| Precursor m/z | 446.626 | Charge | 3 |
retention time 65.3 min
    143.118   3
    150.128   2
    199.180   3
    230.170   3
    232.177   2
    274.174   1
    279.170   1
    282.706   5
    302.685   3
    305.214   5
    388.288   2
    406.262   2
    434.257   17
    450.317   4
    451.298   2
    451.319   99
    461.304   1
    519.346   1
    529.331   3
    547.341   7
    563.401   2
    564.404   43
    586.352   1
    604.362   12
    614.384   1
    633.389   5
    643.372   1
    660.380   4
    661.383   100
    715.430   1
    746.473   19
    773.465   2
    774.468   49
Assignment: (tmtpro)-ELGGLLK(tmtpro)
Conf.: tentative, 50%
Alternative assignments: (tmtpro)-ELGGILK(tmtpro) - tentative, 50%
Mass alone cannot separate the I and L versions.
Neutral mass: 1336.856 Da
Assigned peaks, taking the likeliest candidate: 661.383 [b4] | 451.319 [y1] | 774.468 [b5] | 564.404 [y2] | 746.473 [a5] | 434.257 [b1] | 604.362 [b3] | 547.341 [b2] | 282.706 [y2++] | 305.214 [intact tag] | 633.389 [a4] | 529.331 [b2-H2O] | 406.262 [a1] | 586.352 [b3-H2O] | 643.372 [b4-H2O] | 519.346 [a2]

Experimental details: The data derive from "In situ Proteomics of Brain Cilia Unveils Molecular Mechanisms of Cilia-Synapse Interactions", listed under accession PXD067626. Sampled organism(s): Mus musculus. Proximity biotinylation with an Arl13b-TurboID knock-in mouse was used to map the proteome of primary cilia in brain and compare it with kidney cilia. Streptavidin-enriched biotinylated proteins from TurboID and control tissues were quantified by multiplexed TMTpro proteomics after high-pH fractionation. Conditions of this sample: extract: streptavidin-enriched biotinylated proteins; fraction: fraction 8. Protease: trypsin. Acquired with HCD fragmentation.